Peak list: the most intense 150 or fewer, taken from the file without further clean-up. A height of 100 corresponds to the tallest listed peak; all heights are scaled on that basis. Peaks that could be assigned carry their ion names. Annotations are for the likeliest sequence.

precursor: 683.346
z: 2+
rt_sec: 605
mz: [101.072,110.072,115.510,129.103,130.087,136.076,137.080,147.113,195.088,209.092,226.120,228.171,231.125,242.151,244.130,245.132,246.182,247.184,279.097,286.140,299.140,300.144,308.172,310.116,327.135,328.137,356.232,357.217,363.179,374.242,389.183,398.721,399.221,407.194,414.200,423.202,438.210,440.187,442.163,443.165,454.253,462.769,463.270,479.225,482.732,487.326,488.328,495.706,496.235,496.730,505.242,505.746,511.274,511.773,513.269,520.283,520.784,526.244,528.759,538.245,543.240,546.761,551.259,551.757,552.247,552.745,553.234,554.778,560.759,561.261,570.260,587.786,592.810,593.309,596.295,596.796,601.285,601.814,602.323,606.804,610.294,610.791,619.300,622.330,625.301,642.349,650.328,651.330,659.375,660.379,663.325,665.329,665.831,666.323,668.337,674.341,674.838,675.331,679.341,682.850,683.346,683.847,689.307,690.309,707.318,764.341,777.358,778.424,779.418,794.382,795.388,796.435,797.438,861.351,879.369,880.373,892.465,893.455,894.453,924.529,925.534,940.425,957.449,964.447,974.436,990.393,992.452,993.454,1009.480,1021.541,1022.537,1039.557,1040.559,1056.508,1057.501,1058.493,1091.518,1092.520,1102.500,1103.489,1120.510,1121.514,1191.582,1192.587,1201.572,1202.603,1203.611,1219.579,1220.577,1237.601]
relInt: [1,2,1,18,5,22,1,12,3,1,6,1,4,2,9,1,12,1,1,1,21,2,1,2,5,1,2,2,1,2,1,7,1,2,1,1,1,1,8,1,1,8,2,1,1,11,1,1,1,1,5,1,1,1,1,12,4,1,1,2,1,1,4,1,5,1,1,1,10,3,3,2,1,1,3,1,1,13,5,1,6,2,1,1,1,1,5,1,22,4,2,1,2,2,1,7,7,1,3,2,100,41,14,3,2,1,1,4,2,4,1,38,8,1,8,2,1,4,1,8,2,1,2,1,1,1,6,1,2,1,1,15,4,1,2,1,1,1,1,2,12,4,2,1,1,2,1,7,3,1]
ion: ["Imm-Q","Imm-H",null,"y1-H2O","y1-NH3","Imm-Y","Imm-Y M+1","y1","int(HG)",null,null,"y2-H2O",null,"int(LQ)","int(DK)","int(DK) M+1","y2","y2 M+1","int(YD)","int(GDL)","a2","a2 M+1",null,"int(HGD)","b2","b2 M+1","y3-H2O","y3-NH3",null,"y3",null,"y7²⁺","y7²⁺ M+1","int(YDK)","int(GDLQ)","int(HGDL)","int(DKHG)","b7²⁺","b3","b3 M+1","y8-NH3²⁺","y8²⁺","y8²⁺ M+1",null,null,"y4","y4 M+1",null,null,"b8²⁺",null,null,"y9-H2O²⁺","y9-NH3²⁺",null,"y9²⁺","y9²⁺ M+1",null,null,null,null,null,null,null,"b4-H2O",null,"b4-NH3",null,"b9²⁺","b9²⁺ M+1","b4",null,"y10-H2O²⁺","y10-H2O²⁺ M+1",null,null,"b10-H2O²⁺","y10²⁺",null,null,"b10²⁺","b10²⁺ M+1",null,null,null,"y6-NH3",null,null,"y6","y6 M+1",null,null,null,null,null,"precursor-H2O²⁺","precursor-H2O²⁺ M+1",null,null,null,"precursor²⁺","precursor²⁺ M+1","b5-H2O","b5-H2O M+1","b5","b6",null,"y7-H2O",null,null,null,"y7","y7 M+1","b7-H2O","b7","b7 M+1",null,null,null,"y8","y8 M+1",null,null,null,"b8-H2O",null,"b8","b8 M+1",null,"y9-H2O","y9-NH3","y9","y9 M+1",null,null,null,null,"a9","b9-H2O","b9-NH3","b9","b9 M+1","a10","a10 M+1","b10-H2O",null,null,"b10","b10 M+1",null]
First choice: YYDKHGDLQVK [almost certain]
Chemical formula: C62H92N16O19
Intensity explained: 85%
Protein: Cytochrome c nitrite reductase subunit NrfA (nrfA, Q72EF3)
Position in protein: 265-275
Stretches of unproven order: none

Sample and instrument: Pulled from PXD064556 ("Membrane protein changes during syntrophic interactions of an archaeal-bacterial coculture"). Species in the dataset: Nitratidesulfovibrio vulgaris str. Hildenborough and Methanococcus maripaludis S2. Peptides were produced with trypsin as the protease. The instrument in this experiment was Orbitrap Exploris 480; ions were fragmented by HCD.